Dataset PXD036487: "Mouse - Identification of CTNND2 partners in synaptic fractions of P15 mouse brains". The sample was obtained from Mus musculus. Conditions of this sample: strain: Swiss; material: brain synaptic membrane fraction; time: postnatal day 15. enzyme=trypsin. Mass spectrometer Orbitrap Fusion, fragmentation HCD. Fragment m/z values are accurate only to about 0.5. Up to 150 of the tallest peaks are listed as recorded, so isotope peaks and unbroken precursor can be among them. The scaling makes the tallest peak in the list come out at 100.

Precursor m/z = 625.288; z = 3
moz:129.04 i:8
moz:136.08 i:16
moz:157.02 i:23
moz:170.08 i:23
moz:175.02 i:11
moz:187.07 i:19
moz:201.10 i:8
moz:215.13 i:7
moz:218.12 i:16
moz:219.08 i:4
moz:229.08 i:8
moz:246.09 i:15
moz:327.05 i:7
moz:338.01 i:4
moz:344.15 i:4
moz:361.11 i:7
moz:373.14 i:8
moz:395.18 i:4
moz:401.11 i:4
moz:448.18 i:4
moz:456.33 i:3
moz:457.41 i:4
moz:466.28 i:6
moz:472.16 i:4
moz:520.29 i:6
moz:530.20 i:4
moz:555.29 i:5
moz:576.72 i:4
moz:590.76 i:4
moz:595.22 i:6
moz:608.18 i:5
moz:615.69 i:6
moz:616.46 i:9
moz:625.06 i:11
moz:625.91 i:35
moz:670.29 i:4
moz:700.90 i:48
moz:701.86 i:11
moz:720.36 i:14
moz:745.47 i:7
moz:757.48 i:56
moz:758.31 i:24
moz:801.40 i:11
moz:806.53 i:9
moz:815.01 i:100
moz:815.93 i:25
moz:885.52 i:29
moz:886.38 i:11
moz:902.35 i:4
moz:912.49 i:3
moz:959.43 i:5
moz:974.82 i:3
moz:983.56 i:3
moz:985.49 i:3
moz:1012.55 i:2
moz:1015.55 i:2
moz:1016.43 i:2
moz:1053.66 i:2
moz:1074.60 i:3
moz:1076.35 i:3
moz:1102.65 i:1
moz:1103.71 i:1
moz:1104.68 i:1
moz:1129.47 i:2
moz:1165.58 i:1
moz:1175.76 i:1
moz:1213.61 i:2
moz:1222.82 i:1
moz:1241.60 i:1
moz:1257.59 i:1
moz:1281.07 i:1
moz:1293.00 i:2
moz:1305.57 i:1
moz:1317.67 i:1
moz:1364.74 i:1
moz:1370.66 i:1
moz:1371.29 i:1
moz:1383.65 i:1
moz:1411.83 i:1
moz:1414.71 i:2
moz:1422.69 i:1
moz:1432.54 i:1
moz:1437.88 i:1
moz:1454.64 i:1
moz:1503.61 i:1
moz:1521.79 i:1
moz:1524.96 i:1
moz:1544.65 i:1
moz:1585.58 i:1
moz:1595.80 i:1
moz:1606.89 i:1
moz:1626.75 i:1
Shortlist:
1) NMDLGLRDGGSYEQYR [almost certain]
Elemental formula: C78H120N24O28S
Calculated monoisotopic mass: 1872.8425 Da
Share of listed intensity explained: 56%
Cleavages seen: 11 of 15
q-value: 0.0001
From protein: Extracellular sulfatase Sulf-2 (Sulf2, Q8CFG0)
Location: 833-848
Residues whose order the peaks leave open: N1-M2, G5-L6, G10-Y12
Peak labels: 136.08: imm(Y), 157.02: y(1)-H2O, 170.08: y(2)(2+), 175.02: y(1), 218.12: a(2), 229.08: b(2)-NH3, 246.09: b(2), 338.01: y(2), 344.15: b(3)-NH3, 361.11: b(3), 448.18: y(3)-H2O, 466.28: y(3), 595.22: y(4), 615.69: y(10)(2+), 700.90: y(12)(2+), 757.48: y(13)(2+), 815.01: y(14)(2+), 885.52: y(7)-NH3, 886.38: y(7)-NH3 13C, 902.35: y(7), 959.43: y(8), 1074.60: y(9)